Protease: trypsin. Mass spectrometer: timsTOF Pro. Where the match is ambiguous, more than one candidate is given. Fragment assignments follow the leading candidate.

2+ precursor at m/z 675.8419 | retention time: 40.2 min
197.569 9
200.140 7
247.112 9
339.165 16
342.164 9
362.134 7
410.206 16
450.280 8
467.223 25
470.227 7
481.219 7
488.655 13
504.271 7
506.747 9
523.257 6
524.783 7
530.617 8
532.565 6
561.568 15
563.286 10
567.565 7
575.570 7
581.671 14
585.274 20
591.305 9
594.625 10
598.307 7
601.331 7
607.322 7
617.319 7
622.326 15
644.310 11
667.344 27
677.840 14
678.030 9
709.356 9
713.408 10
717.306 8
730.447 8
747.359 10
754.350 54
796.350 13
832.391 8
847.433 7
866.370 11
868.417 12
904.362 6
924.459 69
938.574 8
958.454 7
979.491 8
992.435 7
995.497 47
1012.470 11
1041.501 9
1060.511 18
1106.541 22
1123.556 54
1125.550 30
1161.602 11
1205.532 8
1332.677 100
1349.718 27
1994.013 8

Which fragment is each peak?
504.271 = y4; 591.305 = y5 +S; 754.350 = y6 +Y; 924.459 = y8 +GI; 995.497 = y9 +A; 1123.556 = y10 +Q; 847.433 = b8; 1106.541 = y10-NH3; 339.165 = b3-NH3; 410.206 = b4-NH3; 467.223 = b5-NH3; 958.454 = b9-H2O; 200.140 = a2; 667.344 = precursor-NH3++

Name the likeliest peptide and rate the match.
QVQAGIYSEIDK [confident, 99%]

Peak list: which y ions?
y4, y5, y6, y8, y9 and y10.